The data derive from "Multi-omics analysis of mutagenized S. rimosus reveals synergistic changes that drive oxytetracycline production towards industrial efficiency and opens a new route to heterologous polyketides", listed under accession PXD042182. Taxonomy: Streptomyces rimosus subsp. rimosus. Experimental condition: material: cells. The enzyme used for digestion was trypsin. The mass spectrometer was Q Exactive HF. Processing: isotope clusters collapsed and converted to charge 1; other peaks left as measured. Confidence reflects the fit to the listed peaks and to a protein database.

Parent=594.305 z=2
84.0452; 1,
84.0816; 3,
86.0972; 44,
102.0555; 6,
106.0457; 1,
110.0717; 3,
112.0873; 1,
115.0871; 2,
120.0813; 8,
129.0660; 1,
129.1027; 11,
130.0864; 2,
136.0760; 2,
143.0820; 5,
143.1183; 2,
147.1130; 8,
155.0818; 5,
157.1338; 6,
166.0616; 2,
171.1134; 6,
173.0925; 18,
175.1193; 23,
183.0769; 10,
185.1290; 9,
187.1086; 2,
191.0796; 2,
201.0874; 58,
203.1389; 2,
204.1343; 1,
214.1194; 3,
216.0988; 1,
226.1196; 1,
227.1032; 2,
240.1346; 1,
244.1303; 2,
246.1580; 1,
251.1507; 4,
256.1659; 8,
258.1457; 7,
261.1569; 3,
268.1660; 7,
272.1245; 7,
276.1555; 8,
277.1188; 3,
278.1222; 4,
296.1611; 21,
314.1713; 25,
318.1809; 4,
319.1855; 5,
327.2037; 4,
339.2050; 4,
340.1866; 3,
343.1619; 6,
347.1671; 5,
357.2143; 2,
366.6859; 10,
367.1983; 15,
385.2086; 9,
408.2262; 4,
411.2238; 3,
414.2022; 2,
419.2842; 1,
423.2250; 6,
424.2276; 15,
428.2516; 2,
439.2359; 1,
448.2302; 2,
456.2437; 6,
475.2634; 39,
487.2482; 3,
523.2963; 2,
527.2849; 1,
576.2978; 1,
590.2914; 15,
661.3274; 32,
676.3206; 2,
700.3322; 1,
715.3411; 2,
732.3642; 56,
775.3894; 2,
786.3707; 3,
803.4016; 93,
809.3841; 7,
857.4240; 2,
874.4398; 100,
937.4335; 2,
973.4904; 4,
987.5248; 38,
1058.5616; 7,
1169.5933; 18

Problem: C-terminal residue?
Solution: Arginine (R).

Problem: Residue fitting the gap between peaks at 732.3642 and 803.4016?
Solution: Difference 71.0374, in line with alanine (A) (residue mass 71.0371).

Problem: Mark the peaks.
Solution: Imm-E-H2O at 84.0452 | Imm-K-NH3 at 84.0816 | Imm-L/I at 86.0972 | a1 at 102.0555 | Imm-R-NH3 at 112.0873 | int(AA-CO) at 115.0871 | int(AA) at 143.0820 | int(AL-CO) at 157.1338 | a2 at 173.0925 | y1 at 175.1193 | b2-H2O at 183.0769 | int(AL) at 185.1290 | b2 at 201.0874 | int(AAA) at 214.1194 | int(DK) at 244.1303 | int(ALA) at 256.1659 | b3-H2O at 296.1611 | b3 at 314.1713 | int(ALAA) at 327.2037 | y3 at 347.1671 | a4 at 357.2143 | y7++ at 366.6859 | b4-H2O at 367.1983 | b4 at 385.2086 | a5 at 428.2516 | b5 at 456.2437 | y4 at 475.2634 | b6 at 527.2849 | y5 at 590.2914 | y6 at 661.3274 | y7-NH3 at 715.3411 | y7 at 732.3642 | y8-NH3 at 786.3707 | y8 at 803.4016 | y9 at 874.4398 | y10 at 987.5248 | y11 at 1058.5616

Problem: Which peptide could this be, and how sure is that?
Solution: EALAAAADKGDR (confidence 99%)